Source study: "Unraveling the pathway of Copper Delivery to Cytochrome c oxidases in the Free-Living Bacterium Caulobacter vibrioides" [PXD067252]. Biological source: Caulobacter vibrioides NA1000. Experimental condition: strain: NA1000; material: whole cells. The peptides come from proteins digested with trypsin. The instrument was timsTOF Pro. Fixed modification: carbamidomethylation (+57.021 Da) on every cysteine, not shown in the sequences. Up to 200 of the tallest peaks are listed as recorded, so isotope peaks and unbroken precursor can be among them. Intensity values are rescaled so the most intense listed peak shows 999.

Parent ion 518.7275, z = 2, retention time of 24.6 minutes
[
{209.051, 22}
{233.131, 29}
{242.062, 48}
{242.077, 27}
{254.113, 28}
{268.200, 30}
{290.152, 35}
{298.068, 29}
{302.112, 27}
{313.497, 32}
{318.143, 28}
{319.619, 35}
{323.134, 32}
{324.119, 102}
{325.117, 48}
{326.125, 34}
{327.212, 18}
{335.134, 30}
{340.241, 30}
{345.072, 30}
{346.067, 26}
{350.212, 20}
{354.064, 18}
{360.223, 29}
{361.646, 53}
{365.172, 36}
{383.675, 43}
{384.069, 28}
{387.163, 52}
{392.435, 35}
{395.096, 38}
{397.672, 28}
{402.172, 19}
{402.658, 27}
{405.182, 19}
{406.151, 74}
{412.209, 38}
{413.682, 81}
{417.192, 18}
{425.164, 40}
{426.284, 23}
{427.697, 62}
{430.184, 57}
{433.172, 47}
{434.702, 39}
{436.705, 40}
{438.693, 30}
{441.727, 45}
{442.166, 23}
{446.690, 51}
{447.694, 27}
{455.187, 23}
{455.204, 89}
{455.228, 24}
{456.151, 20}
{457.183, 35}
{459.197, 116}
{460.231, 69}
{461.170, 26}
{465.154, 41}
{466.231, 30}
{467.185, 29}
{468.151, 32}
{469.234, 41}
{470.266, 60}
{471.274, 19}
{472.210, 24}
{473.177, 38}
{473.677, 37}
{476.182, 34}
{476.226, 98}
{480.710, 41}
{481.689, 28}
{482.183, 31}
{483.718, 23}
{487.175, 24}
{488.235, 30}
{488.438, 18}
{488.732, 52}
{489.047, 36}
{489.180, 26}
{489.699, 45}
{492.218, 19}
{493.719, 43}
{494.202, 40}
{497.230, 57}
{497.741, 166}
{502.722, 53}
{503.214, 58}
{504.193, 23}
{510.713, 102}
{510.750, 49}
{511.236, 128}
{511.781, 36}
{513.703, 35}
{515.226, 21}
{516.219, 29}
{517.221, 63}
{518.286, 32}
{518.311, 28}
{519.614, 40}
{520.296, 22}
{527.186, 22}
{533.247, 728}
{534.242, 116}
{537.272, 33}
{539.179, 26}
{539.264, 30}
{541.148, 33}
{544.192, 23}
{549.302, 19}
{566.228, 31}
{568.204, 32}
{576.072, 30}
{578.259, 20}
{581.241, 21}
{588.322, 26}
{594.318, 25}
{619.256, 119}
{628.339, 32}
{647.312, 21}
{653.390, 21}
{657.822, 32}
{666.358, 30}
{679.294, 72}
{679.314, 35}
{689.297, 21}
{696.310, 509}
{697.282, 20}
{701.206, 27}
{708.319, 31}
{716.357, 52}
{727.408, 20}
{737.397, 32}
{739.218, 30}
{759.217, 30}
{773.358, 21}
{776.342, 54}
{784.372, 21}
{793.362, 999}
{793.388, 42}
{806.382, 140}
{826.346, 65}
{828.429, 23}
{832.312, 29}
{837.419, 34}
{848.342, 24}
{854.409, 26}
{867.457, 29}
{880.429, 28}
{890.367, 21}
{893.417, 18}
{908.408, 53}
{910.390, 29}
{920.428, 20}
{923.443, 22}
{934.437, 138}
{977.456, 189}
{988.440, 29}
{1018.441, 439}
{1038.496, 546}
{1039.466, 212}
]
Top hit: QDPYGWDR (0.98)
Modified residues: none
Monoisotopic mass: 1035.4410 Da
Mass error: -0.5 ppm
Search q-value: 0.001
Protein's organism: Caulobacter vibrioides
Observed mass: 1035.440 Da
Order not fixed by the main ion series: Q1-D2, W6-R8
Interpreted peaks: 318.143: int. PYG | 323.134: b3-H2O | 324.119: b3-NH3 | 433.172: int. DPYG | 459.197: y3-NH3 | 476.226: y3 | 487.175: b4-NH3 | 515.226: y4-H2O | 516.219: y4-NH3 | 533.247: y4 | 619.256: int. PYGWD | 679.294: y5-NH3 | 696.310: y5 | 776.342: y6-NH3 | 793.362: y6 | 890.367: y7-H2O